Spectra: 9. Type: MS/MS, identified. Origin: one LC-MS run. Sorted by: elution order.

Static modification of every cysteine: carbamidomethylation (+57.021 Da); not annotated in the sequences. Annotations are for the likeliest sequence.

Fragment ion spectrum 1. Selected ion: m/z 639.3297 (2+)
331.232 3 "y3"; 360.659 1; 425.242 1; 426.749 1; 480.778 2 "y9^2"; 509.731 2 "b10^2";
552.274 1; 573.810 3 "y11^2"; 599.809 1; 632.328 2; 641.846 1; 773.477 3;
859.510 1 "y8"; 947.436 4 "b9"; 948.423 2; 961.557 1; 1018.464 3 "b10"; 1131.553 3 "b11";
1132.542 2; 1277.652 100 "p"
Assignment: MGETSGRLDAIK
Match confidence: probable, 90%
Alternatives: n/a
PTMs: none
Error: +0.2 ppm
Bonds covered: 6 of 11

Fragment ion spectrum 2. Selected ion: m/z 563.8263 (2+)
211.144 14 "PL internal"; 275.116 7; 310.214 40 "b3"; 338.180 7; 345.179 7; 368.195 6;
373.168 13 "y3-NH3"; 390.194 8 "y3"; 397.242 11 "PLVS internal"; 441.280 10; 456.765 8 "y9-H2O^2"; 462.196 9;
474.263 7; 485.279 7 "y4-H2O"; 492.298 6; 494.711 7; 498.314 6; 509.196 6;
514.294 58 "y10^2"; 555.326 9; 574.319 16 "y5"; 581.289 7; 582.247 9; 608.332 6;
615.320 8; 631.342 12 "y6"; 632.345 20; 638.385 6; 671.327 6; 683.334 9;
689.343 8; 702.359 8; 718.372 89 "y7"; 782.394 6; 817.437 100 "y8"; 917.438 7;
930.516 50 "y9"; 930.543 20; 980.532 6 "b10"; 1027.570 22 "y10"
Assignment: VPLVSGAINEK
Match confidence: secure, 99%
Alternatives: n/a
PTMs: none
Error: -1.2 ppm
Bonds covered: 8 of 10
Source protein: Cell division protein FtsQ (SAMN05444388_10188, A0A1M5FU32)

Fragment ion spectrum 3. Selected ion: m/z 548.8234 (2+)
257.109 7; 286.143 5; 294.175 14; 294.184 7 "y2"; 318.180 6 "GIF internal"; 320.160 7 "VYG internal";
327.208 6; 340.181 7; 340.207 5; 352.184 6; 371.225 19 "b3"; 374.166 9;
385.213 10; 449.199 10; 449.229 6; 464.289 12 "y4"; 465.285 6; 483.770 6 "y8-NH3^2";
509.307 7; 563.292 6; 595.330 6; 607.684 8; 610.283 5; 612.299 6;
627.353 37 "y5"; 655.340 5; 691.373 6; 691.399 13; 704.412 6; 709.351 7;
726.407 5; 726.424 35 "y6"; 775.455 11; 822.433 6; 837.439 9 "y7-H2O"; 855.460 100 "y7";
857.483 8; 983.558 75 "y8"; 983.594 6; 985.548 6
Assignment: IKEVYGIFK
Match confidence: secure, 99%
Alternatives: n/a
PTMs: none
Error: -0.5 ppm
Bonds covered: 6 of 8
Source protein: Adenylosuccinate synthetase (purA, A5FHR3)

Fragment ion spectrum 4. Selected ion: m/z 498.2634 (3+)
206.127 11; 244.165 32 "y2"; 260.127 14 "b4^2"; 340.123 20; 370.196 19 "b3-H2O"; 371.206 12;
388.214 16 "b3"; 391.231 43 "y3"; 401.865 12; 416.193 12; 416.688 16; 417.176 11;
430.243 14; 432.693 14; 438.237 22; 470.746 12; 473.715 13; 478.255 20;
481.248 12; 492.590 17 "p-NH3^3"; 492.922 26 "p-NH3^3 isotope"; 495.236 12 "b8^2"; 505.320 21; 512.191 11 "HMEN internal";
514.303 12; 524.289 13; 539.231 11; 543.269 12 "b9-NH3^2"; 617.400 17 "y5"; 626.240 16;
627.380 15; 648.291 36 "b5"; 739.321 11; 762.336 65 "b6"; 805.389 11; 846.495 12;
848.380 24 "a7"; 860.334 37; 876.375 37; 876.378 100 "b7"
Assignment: HIHMENNILFPK
Match confidence: secure, 99%
Alternatives: n/a
PTMs: none
Error: +1.8 ppm
Bonds covered: 8 of 11

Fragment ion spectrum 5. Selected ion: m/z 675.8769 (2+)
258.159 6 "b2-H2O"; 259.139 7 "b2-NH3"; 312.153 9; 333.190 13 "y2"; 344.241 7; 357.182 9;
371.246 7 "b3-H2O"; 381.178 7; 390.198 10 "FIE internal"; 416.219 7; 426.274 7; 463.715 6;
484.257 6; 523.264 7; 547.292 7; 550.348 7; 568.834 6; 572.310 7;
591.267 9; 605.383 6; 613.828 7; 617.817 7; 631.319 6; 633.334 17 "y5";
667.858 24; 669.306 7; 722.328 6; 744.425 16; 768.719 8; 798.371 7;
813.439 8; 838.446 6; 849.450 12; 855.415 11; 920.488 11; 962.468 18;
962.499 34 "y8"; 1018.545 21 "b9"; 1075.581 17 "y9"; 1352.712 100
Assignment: KFIESLSNVWK
Match confidence: probable, 90%
Alternatives: n/a
PTMs: none
Error: +3.6 ppm
Bonds covered: 4 of 10
Source protein: Protein translocase subunit SecY (secY, A0A1M7D911)

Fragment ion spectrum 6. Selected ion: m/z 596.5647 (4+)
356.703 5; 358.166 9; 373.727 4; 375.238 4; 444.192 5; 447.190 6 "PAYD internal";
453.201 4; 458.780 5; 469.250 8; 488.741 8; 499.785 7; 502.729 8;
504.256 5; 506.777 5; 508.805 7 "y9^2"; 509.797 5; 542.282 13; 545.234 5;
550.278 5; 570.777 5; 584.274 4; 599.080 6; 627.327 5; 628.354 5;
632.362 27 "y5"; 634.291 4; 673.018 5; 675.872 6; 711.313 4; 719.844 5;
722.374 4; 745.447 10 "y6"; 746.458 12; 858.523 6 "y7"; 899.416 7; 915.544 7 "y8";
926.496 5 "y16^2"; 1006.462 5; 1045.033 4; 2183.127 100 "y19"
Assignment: VTPAYDSQKDVYTGLLEDLKK
Match confidence: probable, 90%
Alternatives: n/a
PTMs: none
Error: -0.9 ppm
Bonds covered: 7 of 20
Source protein: Starch-binding associating with outer membrane (SAMN05444388_11435, A0A1M5UL23)

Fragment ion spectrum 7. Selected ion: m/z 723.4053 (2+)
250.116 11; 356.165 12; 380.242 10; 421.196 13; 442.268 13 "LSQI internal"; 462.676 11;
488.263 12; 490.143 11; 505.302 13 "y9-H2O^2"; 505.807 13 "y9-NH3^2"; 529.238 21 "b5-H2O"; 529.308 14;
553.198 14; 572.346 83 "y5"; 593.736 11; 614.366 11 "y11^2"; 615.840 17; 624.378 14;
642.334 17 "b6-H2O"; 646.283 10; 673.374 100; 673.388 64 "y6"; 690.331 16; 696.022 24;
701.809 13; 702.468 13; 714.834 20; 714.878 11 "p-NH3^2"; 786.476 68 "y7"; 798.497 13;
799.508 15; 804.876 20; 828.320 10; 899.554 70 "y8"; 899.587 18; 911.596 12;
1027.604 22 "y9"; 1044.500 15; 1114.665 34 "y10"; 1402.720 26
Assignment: MSLSQILTPSIQK
Match confidence: secure, 99%
Alternatives: n/a
PTMs: none
Error: +0.1 ppm
Bonds covered: 7 of 12
Source protein: Arginine--tRNA ligase (argS, A5FND6)

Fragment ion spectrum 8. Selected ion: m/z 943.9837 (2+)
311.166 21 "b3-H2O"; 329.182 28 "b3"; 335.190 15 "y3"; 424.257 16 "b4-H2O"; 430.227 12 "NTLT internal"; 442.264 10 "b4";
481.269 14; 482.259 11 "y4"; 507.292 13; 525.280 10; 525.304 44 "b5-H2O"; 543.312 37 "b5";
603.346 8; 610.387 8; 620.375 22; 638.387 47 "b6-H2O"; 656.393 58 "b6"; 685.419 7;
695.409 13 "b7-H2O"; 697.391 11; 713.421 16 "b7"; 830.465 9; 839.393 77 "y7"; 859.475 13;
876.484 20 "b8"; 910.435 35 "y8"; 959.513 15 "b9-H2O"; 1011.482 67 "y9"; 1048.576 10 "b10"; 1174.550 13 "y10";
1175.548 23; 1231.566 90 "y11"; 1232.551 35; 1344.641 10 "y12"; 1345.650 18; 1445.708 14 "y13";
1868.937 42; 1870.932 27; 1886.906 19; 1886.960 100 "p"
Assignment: LNTLTLGYTAPEMFTSK
Match confidence: secure, 99%
Alternatives: n/a
PTMs: none
Error: +1.7 ppm
Bonds covered: 10 of 16
Source protein: TonB-linked outer membrane protein, SusC/RagA family (SAMN05444388_103166, A0A1M5KPX7)

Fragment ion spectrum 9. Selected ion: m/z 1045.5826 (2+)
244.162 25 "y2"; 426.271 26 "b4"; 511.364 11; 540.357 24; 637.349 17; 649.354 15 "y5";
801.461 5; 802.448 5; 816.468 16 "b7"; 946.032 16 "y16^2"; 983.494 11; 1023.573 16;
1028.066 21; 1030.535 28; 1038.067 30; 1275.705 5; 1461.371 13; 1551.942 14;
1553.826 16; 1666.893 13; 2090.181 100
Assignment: QALLLNYQTPSLVYIEPK
Match confidence: probable, 90%
Alternatives: n/a
PTMs: none
Error: +2.2 ppm
Bonds covered: 5 of 17

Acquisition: The sample analysed here came from Flavobacterium johnsoniae. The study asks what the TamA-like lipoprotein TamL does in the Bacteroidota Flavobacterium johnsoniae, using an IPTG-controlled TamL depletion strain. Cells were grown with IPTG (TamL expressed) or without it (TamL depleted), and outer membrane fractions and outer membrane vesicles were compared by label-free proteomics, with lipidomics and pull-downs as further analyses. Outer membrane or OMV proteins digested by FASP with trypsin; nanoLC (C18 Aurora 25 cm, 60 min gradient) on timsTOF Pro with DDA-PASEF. The digestion used trypsin. Data acquired on timsTOF Pro.